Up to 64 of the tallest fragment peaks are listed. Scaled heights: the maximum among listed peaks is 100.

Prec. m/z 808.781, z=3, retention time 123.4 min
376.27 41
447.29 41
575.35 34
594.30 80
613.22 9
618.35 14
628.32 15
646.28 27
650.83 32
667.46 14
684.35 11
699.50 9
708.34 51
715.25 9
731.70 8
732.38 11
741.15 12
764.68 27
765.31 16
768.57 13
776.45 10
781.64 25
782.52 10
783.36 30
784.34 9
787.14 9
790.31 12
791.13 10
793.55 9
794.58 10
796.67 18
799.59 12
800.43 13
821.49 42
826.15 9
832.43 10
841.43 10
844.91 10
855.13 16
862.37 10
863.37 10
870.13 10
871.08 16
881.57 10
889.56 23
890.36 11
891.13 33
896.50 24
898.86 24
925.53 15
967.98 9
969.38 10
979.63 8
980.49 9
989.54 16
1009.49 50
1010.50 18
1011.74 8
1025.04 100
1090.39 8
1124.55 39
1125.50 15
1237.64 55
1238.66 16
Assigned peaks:
b22 2+: 1025.04
y10 2+: 594.30
b13: 1237.64
y12 2+: 708.34
b11: 1009.49
y14 2+: 821.49
y2: 447.29
y1: 376.27
b12: 1124.55
y3: 575.35
y11 2+: 650.83
b9: 783.36
y4: 646.28
b10: 896.50
y7: 889.56
b11 isotope: 1010.50
b9-H2O or y13 2+: 765.31
b21 2+: 989.54
y15 2+: 871.08
b13 isotope: 1238.66
y4-H2O: 628.32
b20 2+: 925.53
b12 isotope: 1125.50
b16 2+: 768.57
b8: 684.35
y6: 832.43
b7: 613.22
b21-H2O 2+: 980.49
b9 isotope: 784.34
y9: 1090.39
Top candidate: LVGQGASAVLLDLPNSGGEAQAK[TMT6plex], confident
Modified residues: a TMT 6/10/11-plex tag on K23 | Elemental formula: C102[13C]4H179N28[15N]O35 | Calculated mass: 2423.3223 Da | Matched intensity: 67% | Backbone bonds with an ion: 14 of 22 | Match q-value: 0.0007 | From protein: 3-hydroxyacyl-CoA dehydrogenase type-2 (HSD17B10, Q99714) | Precursor neutral mass: 2423.321 Da | Residues whose order the peaks leave open: L1-S7, N15-S16, G18-E19

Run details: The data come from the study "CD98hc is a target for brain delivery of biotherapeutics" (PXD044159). In terms of species, the sample is from Homo sapiens. The protein sample was treated with trypsin for digestion. Run on Orbitrap Fusion, fragmented with CID. Fragment tolerance: 0.5 m/z.